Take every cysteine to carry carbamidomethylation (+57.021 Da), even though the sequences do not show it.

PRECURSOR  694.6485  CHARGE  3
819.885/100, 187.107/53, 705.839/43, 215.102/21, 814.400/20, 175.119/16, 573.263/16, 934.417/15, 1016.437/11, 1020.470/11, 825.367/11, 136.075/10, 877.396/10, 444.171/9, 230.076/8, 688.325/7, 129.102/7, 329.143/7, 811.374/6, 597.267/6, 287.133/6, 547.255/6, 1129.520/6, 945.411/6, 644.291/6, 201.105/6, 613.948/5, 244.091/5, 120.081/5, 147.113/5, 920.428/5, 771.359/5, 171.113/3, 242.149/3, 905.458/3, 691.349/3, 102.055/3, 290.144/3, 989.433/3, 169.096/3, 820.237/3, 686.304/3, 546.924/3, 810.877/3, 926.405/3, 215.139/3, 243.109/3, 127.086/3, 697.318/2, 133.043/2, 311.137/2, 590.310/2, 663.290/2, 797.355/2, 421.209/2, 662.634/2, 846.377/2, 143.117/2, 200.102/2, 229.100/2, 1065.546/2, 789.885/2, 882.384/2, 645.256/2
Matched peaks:
175.119,y1+
290.144,y2+
573.263,y5+
287.133,y5++
644.291,y6+
814.400,y8+
705.839,y14++
771.359,y15++
819.885,y16++
877.396,y17++
934.417,y18++
215.102,b2+
329.143,b3+
444.171,b4+
697.318,y14-NH3++
810.877,y16-H2O++
811.374,y16-NH3++
311.137,b3-H2O+
945.411,b19-H2O++
187.107,a2+
143.117,internal GL-CO
169.096,internal AP
171.113,internal GL
201.105,internal PM-CO
229.100,internal PM
230.076,internal ND
242.149,internal GLA
597.267,internal PNRGGN[Deamidated]
102.055,imm(E)
Suggested sequence: DVNDPMPNRGGN[Deamidated]GLAPGEDR
Estimated confidence: 0.90
Other possibilities: DVNDPMPN[Deamidated]RGGNGLAPGEDR - 0.10
The site of the modification is ambiguous.
Mods: deamidation on N12
Monoisotopic mass: 2080.9232 Da
Precursor mass error: +0.2 ppm
Intensity explained: 72%
Backbone bonds with an ion: 10 of 19
Protein match: N-acetylgalactosaminyltransferase 7 (GALNT7, Q86SF2)
Residues: 46-65
Measured neutral mass: 2080.924 Da

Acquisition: Organism(s): Homo sapiens. Proteolysis: trypsin. Peptides were fragmented with HCD.